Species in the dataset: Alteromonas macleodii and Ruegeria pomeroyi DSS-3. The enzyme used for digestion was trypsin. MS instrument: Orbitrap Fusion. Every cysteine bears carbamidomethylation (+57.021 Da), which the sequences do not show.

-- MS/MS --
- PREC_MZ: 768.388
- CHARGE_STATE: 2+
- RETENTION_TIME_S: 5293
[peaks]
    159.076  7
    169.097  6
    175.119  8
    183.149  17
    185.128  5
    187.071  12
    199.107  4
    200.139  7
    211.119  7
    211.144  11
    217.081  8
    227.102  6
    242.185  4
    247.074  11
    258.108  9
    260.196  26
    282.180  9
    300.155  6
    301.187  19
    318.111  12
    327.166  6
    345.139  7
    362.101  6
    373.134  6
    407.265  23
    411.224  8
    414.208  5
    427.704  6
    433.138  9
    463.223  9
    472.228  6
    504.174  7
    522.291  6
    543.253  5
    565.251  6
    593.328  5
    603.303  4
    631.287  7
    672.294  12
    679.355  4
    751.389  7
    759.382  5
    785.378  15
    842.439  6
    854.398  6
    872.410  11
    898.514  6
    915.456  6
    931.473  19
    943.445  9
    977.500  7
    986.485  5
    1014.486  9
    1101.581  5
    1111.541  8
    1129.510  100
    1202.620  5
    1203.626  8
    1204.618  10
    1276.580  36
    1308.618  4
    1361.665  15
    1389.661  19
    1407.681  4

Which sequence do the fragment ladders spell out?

The precursor sits at m/z 768.388 with charge 2+, so the neutral mass is 1534.761 Da.

y ladder from the C-terminus, baseline water + proton = 19.018:
y2 260.196: +241.178 = a gap that could be K + L/I
y3 407.265: +147.069 = F
y4 522.291: +115.026 = D
y5 593.328: +71.037 = A
y(n) 1308.618: +715.290 = a gap (residues unknown)
How far from the last y ion to MH+? 227.15 = a gap that could be A + R, or K + V

Stepping through the b ions from the N-terminus, beginning from a proton (1.007):
b(n) 414.208: +413.201 = a gap (residues unknown)
b(n) 543.253: +129.045 = E
b(n) 672.294: +129.041 = E
b(n) 785.378: +113.084 = L/I
b(n) 872.410: +87.032 = S
b(n) 943.445: +71.035 = A
b(n) 1014.486: +71.041 = A
b(n) 1129.510: +115.024 = D
b(n) 1276.580: +147.070 = F
b(n) 1389.661: +113.081 = L/I
Delta (MH+ - H2O - last b): 128.10 = K

From b 414.208, y 1308.618 and the neutral mass: 186.05 = a gap that could be A + D, or E + G

That gives [227.15 Da][186.05 Da]EELSAADFLK; these steps do not settle the rest. I and L are not distinguished.

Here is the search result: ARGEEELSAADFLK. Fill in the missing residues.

227.15 Da is AR, whose residues add up to 227.138.
186.05 Da is GE, whose residues add up to 186.064.
Calculated mass 1534.763 Da; observed 1534.761 Da.

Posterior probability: 99%
Ions assigned:
  260.196 y(2)
  407.265 y(3)
  522.291 y(4)
  593.328 y(5)
  1308.618 y(12)
  414.208 b(4)
  543.253 b(5)
  672.294 b(6)
  785.378 b(7)
  872.410 b(8)
  943.445 b(9)
  472.228 b(9)++
  1014.486 b(10)
  1129.510 b(11)
  1276.580 b(12)
  1389.661 b(13)
  242.185 y(2)-H2O
  211.119 b(2)-NH3
  854.398 b(8)-H2O
  427.704 b(8)-H2O++
  463.223 b(9)-H2O++
  915.456 a(9)
  986.485 a(10)
  1361.665 a(13)
  759.382 parent-H2O++
  159.076 internal-SA
  187.071 internal-GE
  258.108 internal-AAD
  345.139 internal-SAAD